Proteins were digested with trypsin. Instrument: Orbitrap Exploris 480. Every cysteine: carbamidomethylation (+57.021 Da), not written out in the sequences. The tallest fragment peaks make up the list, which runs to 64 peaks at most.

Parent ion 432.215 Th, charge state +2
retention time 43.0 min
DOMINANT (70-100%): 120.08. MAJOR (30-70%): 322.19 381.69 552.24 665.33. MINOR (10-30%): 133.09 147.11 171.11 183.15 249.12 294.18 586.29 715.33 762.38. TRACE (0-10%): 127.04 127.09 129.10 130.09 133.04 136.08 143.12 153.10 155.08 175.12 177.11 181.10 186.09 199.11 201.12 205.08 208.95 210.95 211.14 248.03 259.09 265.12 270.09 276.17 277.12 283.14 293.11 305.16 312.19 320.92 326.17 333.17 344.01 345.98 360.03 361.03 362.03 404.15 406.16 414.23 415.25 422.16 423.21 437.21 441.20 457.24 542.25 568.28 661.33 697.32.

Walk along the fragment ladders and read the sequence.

The 2+ precursor at m/z 432.215 corresponds to a neutral mass of 862.415 Da.

The y-ion series, read from the C-terminus, with a start of 19.018 (water plus a proton):
y1 175.12: +156.10 = R
y2 322.19: +147.07 = F
y3 437.21: +115.02 = D
y4 552.24: +115.03 = D
y5 665.33: +113.09 = L/I
y6 762.38: +97.05 = P
Remainder from the last y ion to MH+: 101.04 = T

In the b series, reading runs from the N-terminus and begins at a proton (1.007):
b2 199.11: +198.10 = a gap that fits P + T (order open)
b3 312.19: +113.08 = L/I
b5 542.25: +230.06 = perhaps D + D
From the final b ion to the whole peptide (MH+ minus water): 303.16 = a gap that fits F + R (order open)

The matched peptide is TPLDDFR, calculated mass 862.418 Da. The mass differences alone cannot distinguish L from I.

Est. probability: 99%
Annotation: imm(F) at 120.08; a2 at 171.11; y1 at 175.12; b2-H2O at 181.10; int. PL-CO at 183.15; b2 at 199.11; int. PL at 211.14; b3-H2O at 294.18; y2-NH3 at 305.16; b3 at 312.19; y2 at 322.19; int. PLD at 326.17; y5++ at 333.17; y6++ at 381.69; prec-H2O++ at 423.21; y3 at 437.21; int. PLDD at 441.20; b5 at 542.25; y4 at 552.24; y5 at 665.33; y6 at 762.38